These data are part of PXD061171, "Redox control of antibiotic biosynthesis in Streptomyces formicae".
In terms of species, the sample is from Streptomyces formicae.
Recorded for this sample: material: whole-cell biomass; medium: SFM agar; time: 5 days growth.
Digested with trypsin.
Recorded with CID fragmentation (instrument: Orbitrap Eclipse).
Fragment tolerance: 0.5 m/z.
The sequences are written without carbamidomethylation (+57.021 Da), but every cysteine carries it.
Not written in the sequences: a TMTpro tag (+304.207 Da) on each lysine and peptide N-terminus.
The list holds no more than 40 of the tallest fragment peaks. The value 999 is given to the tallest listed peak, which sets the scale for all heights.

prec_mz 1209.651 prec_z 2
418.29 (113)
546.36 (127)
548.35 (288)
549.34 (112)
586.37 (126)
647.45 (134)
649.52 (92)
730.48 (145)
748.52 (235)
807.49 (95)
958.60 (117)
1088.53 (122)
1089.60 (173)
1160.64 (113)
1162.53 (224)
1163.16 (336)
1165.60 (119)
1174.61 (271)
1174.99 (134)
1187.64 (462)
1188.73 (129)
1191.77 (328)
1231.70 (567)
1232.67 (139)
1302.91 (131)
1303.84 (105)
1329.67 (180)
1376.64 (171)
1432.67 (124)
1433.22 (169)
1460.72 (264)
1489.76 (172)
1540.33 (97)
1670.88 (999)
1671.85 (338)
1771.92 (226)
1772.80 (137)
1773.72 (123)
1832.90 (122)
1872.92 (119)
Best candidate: IGATTPLGGDAASTWEGLLAGR
Conf.: 0.90
Competing matches: nothing close
Mods: only the fixed ones
Chemical formula: C100[13C]7H173N27[15N]2O34
Theoretical neutral mass: 2417.2875 Da
Share of listed intensity explained: 61%
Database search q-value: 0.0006
From protein: 3-oxoacyl-[acyl-carrier-protein] synthase 2 (KY5_2468, A0A291Q7I7)
Residues: 13-34
Species: Streptomyces formicae
Precursor neutral mass: 2417.287 Da
Order not fixed by the main ion series: G2-A3, P6-L7, G8-D10, S13-E16, G17-R22
Identified fragments: 586.37 y6+ | 1089.60 y10+ | 1160.64 y11+ | 1231.70 y12+ | 1460.72 y15+ | 1670.88 y17+ | 1771.92 y18+ | 1872.92 y19+ | 418.29 b1+ | 546.36 b3+ | 647.45 b4+ | 748.52 b5+ | 958.60 b7+ | 1187.64 b10+ | 1832.90 b16+ | 730.48 b5-H2O+ | 1329.67 b12+ or y13-NH3+ | 1188.73 b10+ 13C | 1232.67 y12+ 13C | 1671.85 y17+ 13C | 1772.80 y18+ 13C